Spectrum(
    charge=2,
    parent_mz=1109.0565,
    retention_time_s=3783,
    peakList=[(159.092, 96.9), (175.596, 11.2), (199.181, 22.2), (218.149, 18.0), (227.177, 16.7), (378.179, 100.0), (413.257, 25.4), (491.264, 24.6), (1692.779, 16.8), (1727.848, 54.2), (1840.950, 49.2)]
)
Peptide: IIWLGSEVRDENANEIC[Carbamidomethyl]AK
How sure: 90%
Competing matches: none found
Chemical formula: C95H153N27O32S
Calculated mass: 2216.0896 Da
Backbone bonds with an ion: 5 of 18
Observed mass: 2216.098 Da
Stretches of unproven order: L4-E15, A18-K19
Assignments: 159.092 = imm W, 199.181 = a2, 218.149 = y2, 227.177 = b2, 378.179 = y3, 413.257 = b3, 491.264 = y4

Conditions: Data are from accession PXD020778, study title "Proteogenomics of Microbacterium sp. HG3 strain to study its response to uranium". Sampled organism(s): Microbacterium sp. Recorded for this sample: strain: HG3. Enzymatic digestion was performed using trypsin. MS instrument: Q Exactive HF.